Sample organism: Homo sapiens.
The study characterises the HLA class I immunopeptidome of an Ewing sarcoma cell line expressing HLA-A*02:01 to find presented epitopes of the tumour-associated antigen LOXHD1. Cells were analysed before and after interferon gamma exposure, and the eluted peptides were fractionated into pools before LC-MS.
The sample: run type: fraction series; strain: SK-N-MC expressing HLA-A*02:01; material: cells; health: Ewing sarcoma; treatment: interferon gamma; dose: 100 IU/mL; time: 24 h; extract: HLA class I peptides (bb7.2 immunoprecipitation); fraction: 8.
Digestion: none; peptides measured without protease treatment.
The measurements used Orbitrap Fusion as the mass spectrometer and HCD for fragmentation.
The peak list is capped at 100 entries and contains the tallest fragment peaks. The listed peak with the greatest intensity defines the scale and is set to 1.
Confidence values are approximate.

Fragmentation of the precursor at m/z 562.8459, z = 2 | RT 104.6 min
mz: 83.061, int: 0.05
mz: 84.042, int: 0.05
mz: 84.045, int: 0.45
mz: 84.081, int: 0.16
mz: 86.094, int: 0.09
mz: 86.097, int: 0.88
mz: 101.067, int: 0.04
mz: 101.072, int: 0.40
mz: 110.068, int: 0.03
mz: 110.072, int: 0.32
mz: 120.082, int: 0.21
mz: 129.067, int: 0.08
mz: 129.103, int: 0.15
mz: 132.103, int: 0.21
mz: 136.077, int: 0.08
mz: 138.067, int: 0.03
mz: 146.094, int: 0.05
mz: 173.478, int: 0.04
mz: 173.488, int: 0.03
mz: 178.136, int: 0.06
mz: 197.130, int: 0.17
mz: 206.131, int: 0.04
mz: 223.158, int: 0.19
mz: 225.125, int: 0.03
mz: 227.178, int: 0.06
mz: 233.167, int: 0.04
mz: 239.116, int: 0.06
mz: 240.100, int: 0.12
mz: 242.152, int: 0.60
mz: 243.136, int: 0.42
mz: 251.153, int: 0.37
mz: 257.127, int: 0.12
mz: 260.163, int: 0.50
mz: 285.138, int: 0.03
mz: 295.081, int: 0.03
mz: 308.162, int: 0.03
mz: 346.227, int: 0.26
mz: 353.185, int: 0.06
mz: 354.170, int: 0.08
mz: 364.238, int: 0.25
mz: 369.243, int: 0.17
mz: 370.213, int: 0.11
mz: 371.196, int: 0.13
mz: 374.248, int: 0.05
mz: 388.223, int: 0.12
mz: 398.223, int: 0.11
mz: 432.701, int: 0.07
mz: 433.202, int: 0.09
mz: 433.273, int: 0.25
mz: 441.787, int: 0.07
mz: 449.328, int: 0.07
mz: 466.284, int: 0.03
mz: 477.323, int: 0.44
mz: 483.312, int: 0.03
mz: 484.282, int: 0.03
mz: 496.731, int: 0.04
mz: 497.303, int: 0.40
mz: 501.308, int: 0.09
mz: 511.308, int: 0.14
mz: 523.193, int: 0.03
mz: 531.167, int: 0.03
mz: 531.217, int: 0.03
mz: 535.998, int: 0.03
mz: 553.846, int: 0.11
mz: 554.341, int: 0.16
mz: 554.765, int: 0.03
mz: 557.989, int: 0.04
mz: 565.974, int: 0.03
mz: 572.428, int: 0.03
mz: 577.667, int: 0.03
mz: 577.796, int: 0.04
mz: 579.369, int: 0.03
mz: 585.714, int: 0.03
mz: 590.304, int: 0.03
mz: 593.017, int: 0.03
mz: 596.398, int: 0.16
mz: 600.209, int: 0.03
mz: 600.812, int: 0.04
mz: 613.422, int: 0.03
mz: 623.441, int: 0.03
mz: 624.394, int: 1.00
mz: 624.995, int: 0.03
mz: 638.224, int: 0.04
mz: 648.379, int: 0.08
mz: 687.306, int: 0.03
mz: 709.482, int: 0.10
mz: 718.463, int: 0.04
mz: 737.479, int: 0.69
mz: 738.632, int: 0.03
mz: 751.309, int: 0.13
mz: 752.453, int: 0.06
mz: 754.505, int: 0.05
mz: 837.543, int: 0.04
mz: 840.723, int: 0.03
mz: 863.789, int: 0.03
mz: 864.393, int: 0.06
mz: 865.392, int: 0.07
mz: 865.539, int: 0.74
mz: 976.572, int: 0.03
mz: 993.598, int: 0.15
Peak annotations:
| m/z | ion |
|---|---|
| 132.103 | y1 +L |
| 260.163 | y2 +Q |
| 388.223 | y3 +Q |
| 501.308 | y4 +L |
| 648.379 | y5 +F |
| 251.153 | b2 +HL |
| 364.238 | b3 +L |
| 477.323 | b4 +L |
| 624.394 | b5 +F |
| 737.479 | b6 +L |
| 369.243 | b6^2 |
| 865.539 | b7 +Q |
| 433.273 | b7^2 |
| 993.598 | b8 +Q |
| 497.303 | b8^2 |
| 242.152 | y2-H2O |
| 243.136 | y2-NH3 |
| 370.213 | y3-H2O |
| 371.196 | y3-NH3 |
| 484.282 | y4-NH3 |
| 346.227 | b3-H2O |
| 976.572 | b8-NH3 |
| 223.158 | a2 |
| 449.328 | a4 |
| 596.398 | a5 |
| 709.482 | a6 |
| 837.543 | a7 |
| 553.846 | p-H2O^2 |
| 554.341 | p-NH3^2 |
| 227.178 | LL internal |
| 257.127 | QQ internal |
| 374.248 | LLF internal |
| 84.045 | imm Q-NH3 |
| 86.097 | imm L/I |
| 101.072 | imm Q |
| 110.072 | imm H |
| 120.082 | imm F |
Leading candidate: HLLLFLQQL (prob. 99%)
Modified residues: none
Chemical formula: C55H89N13O12
Calculated monoisotopic mass: 1123.6754 Da
Precursor mass error: +1.7 ppm
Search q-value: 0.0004
Taxon: Homo sapiens